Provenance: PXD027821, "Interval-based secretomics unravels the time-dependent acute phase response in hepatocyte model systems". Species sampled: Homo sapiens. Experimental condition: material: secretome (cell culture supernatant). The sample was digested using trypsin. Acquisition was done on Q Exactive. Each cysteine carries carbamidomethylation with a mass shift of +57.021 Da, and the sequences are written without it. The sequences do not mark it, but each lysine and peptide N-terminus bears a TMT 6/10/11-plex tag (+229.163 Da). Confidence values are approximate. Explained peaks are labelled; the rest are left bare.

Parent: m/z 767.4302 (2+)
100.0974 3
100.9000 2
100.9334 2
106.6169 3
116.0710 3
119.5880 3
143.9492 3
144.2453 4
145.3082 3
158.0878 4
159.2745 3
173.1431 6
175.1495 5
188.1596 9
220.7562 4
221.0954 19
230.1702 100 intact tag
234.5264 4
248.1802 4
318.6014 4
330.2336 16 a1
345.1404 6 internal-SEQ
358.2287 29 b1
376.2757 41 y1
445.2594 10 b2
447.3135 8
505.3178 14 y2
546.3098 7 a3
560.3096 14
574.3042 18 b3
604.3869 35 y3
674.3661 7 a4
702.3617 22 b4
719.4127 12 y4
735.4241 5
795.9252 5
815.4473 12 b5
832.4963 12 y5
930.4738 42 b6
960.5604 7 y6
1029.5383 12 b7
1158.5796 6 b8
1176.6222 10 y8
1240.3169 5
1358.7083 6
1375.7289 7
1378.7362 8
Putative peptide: QSEQLDVEK
Match probability: 0.99
Runners-up: -
Modifications: only the fixed ones; Theoretical neutral mass: 1532.8452 Da; Mass error: +0.4 ppm; Intensity explained: 75%; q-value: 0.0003; Protein match: GRIP and coiled-coil domain-containing protein 2 (GCC2, Q8IWJ2); Position in protein: 1029-1037; Taxon: Homo sapiens; Observed mass: 1532.846 Da; Order taken from the database: none